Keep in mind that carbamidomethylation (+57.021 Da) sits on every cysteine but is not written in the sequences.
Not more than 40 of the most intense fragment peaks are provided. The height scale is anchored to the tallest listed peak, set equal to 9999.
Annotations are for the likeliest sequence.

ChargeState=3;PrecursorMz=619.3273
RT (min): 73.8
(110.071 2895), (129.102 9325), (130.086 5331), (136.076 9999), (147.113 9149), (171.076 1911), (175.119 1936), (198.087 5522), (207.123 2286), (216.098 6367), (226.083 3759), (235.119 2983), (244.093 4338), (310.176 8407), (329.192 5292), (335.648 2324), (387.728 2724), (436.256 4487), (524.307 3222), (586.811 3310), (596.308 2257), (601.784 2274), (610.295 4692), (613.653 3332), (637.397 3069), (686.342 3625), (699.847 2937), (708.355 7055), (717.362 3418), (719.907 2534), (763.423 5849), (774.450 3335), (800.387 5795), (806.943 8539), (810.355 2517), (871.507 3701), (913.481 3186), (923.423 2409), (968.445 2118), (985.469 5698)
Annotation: imm. H at 110.071 | y1-H2O at 129.102 | y1-NH3 at 130.086 | imm. Y at 136.076 | y1 at 147.113 | int. PH-CO at 207.123 | a2 at 216.098 | b2-H2O at 226.083 | int. PH at 235.119 | b2 at 244.093 | y2 at 310.176 | b6-H2O(2+) at 335.648 | y6(2+) at 387.728 | y7(2+) at 436.256 | y4 at 524.307 | b11-NH3(2+) at 601.784 | b11(2+) at 610.295 | precursor-NH3(3+) at 613.653 | y5 at 637.397 | b13-H2O(2+) at 708.355 | b13(2+) at 717.362 | y12(2+) at 719.907 | y13(2+) at 763.423 | y6 at 774.450 | y14(2+) at 806.943 | y7 at 871.507 | b9-NH3 at 968.445 | b9 at 985.469
Peptide call: [Formyl]-NTSSNRPLSPHLTIYK (fairly confident, 85%); or another sequence or form (doubtful, 15%)
Modifications: formylation on the N-terminus
Molecular formula: C81H130N24O26
Theoretical neutral mass: 1854.9588 Da
Explained intensity: 77%
Backbone bonds with an ion: 10 of 15
Organism: Mus musculus
Residues whose order the peaks leave open: N1-T2, N5-S9

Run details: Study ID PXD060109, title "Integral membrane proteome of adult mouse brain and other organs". Species sampled: Mus musculus. Conditions of this sample: genotype: wild type; material: kidney; extract: integral membrane fraction (carbonate-extracted); time: adult. Enzyme used for proteolysis: trypsin.